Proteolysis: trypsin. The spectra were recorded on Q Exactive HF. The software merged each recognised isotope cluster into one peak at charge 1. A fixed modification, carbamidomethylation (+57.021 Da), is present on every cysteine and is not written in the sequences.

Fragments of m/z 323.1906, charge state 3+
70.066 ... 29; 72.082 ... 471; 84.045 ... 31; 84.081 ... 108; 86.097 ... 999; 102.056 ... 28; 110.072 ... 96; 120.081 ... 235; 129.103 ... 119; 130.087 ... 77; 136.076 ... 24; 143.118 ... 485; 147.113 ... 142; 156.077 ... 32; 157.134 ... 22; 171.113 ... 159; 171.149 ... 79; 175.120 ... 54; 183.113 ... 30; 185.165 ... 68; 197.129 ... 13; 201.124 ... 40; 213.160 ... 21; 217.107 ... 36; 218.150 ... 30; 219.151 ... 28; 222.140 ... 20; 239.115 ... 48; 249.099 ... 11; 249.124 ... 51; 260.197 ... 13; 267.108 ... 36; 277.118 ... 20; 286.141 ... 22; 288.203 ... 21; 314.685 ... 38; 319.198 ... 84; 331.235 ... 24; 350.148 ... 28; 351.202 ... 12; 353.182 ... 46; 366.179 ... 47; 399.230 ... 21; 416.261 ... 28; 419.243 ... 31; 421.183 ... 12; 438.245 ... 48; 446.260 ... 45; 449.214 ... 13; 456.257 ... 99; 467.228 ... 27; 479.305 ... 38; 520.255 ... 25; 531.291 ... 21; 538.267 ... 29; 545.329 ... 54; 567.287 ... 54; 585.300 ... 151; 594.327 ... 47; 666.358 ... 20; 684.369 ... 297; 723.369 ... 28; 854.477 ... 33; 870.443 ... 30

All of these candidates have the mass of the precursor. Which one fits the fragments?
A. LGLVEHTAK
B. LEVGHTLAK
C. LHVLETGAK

A
The b and y ion matches total 9 for A, 5 for B and 3 for C.

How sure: very high
Explained peaks:
immonium V 72.082
immonium E-H2O 84.045
immonium K-NH3 84.081
immonium L/I 86.097
immonium E 102.056
immonium H 110.072
y1-H2O 129.103
y1-NH3 130.087
a2 143.118
y1 147.113
b2 171.113
internal LV-CO 185.165
y2-NH3 201.124
internal LV 213.160
y2 218.150
internal HT 239.115
internal EH-H2O 249.099
internal EH 267.108
y3 319.198
internal VEH 366.179
y7(2+) 399.230
y4-H2O 438.245
y4 456.257
internal VEHT 467.228
y5-H2O 567.287
y5 585.300
y6-H2O 666.358
y6 684.369
y8 854.477